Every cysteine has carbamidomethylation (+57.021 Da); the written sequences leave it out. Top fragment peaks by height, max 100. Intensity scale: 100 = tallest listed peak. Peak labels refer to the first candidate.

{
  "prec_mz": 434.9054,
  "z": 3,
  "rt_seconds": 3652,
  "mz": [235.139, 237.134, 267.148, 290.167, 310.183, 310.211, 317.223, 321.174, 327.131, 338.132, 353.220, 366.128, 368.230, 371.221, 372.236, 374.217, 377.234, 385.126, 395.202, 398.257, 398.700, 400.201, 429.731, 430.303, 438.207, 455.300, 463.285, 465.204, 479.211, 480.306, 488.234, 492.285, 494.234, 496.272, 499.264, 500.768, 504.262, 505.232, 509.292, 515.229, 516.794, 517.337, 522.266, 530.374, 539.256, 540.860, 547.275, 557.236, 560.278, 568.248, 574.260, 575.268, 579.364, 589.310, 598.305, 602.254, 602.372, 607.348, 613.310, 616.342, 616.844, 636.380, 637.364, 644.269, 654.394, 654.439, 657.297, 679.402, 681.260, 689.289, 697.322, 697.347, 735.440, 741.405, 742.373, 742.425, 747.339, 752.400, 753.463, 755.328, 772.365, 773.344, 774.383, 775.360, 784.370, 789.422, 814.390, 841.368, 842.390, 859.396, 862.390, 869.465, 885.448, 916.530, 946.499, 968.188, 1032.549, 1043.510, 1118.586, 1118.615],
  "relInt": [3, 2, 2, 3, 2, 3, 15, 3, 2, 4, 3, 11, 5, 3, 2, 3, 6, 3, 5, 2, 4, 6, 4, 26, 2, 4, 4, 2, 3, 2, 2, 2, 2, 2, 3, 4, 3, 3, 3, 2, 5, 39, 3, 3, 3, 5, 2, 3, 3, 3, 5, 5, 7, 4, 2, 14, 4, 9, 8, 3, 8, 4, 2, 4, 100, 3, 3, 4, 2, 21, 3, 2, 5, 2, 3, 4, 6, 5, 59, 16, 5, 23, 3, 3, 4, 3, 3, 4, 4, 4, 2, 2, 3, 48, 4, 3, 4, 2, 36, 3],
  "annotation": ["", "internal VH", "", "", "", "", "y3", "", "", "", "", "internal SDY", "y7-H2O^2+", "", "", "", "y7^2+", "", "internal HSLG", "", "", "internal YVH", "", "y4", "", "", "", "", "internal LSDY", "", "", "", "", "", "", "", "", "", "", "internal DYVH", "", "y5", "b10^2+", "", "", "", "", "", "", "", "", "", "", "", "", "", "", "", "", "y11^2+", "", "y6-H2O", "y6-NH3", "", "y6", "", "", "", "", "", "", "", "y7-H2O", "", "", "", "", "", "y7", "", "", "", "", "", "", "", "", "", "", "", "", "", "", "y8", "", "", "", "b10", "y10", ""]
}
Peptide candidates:
* ALSDYVHSLGLK (99%)
Elemental formula: C59H95N15O18 | Intensity explained: 54% | Bond coverage: 9 of 11 | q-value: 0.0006

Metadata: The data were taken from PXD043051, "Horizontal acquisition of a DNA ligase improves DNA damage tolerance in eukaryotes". The sample derives from Adineta vaga. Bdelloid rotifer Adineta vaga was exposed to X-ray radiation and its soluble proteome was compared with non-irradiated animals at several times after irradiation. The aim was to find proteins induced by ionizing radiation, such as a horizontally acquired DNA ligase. The sample: material: whole animal soluble protein extract. Enzyme used for proteolysis: trypsin. Mass spectrometer: timsTOF Pro.